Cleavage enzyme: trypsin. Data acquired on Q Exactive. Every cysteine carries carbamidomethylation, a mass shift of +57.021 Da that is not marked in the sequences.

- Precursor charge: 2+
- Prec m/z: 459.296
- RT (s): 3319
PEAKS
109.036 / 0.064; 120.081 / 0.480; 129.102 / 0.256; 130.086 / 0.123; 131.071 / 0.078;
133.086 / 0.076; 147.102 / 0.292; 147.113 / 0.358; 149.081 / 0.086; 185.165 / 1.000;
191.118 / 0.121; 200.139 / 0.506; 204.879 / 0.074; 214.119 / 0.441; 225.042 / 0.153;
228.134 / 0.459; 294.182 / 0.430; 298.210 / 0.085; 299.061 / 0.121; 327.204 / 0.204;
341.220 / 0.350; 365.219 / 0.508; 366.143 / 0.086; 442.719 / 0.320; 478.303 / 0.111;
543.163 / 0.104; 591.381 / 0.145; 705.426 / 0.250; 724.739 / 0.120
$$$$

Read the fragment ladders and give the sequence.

Neutral precursor mass: 916.577 Da, from m/z 459.296 at charge 2+.

y series read C-terminus first; origin at water plus a proton (19.018):
y1 147.113: +128.095 = K
y2 294.182: +147.069 = F
y3 365.219: +71.037 = A
y4 478.303: +113.084 = L/I
y5 591.381: +113.078 = L/I
y6 705.426: +114.045 = N
Subtracting the last y ion from MH+: 212.16 = a gap that could be L/I + V

Sequence with mass gaps: [212.16 Da]NLLAFK. Any L could be I.

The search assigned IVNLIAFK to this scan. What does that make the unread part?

IV weighs 212.152, for the gap of 212.16.
The whole peptide comes to 916.575 Da, against 916.577 measured.

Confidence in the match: 99%
Assigned peaks:
imm F: 120.081
y1-H2O: 129.102
y1-NH3: 130.086
y1: 147.113
a2: 185.165
int(NL-CO): 200.139
int(VN): 214.119
int(NL): 228.134
y2: 294.182
int(LIA): 298.210
b3: 327.204
int(NLI): 341.220
y3: 365.219
y4: 478.303
y5: 591.381
y6: 705.426